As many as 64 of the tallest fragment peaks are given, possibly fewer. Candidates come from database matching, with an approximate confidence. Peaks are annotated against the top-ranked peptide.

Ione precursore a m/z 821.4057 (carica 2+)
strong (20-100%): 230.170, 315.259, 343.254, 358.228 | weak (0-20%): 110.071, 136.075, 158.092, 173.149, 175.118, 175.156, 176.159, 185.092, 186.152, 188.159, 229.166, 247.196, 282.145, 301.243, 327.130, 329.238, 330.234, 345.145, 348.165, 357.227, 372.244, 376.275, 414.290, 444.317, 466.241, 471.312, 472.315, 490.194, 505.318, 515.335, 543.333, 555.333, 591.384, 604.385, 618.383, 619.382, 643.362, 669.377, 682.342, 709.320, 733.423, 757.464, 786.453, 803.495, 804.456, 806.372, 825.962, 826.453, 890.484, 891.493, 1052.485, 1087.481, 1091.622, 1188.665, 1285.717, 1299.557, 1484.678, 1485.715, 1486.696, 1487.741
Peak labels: y(1) (175.118) | y(3) (466.241) | y(5) (709.320) | y(8) (1087.481) | y(10) (1299.557) | b(1) (343.254) | b(3) (555.333) | b(4) (669.377) | y(1)-NH3 (158.092) | y(2)-NH3 (348.165) | a(1) (315.259) | int PDN (327.130) | int PDNY (490.194) | immonium Y (136.075) | cleaved tag (230.170)
Suggested sequence: (tmt)-LPDNYTQDTW(kyn)R
Chance of being right: 90%
Modifications: a TMT 6/10/11-plex tag on the N-terminus and oxidation to kynurenine on W10 | Formula: C69[13C]4H109N18[15N]O24 | Theoretical neutral mass: 1640.7997 Da | Cleavages seen: 6 of 10 | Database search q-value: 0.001 | Observed mass: 1640.797 Da | Order not fixed by the main ion series: P2-D3, Y5-T6, Q7-D8, T9-W10

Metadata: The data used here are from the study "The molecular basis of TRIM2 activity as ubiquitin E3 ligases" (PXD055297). Species in the dataset: Homo sapiens and Mus musculus. Experimental condition: method: TMT isobaric labelling, high pH reversed-phase fractionation, nanoLC-MS/MS DDA; fraction: fraction 10. The sample was digested using trypsin. Ions fragmented via HCD.